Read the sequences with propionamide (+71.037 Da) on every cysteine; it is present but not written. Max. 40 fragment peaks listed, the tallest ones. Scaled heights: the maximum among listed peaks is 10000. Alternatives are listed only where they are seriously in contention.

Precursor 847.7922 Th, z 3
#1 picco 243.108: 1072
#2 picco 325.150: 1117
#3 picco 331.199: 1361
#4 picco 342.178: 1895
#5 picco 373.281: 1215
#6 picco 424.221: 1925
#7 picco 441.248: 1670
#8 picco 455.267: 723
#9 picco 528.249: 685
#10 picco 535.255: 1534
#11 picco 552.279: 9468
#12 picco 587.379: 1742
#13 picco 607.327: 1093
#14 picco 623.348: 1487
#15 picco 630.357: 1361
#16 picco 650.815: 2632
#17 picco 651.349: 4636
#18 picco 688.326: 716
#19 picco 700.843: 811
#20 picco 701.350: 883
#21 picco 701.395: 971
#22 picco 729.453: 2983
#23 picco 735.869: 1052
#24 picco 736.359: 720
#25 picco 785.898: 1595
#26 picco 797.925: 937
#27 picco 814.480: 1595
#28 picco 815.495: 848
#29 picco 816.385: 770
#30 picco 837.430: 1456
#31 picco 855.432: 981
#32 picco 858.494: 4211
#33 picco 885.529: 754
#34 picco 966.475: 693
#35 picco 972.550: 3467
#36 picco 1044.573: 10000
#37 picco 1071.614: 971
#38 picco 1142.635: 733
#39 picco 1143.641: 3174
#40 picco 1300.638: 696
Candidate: ISSGSQGAQGQALDVAVSALAWLSPK
Posterior probability: 0.90
PTMs: none | Molecular formula: C111H181N31O37 | Backbone bonds with an ion: 11 of 25 | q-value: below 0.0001 | Observed mass: 2540.355 Da | Order not fixed by the main ion series: I1-A8, G10-D14, W22-L23, S24-K26
Fragment assignments:
| m/z | ion |
|---|---|
| 972.550 | y9 |
| 814.480 | y7 |
| 331.199 | y3 |
| 630.357 | y5 |
| 701.395 | y6 |
| 1071.614 | y10 |
| 816.385 | b9 |
| 885.529 | y8 |
| 1142.635 | y11 |
| 688.326 | b8 |
| 1300.638 | b14 |

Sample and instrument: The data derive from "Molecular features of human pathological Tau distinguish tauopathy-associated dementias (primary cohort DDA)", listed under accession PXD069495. Biological source: Homo sapiens. Sample conditions: material: cerebral cortex; clinical group: Alzheimer disease; extract: sarkosyl-insoluble fraction. Proteolytic enzyme: trypsin. The experiment used timsTOF Pro as its mass spectrometer.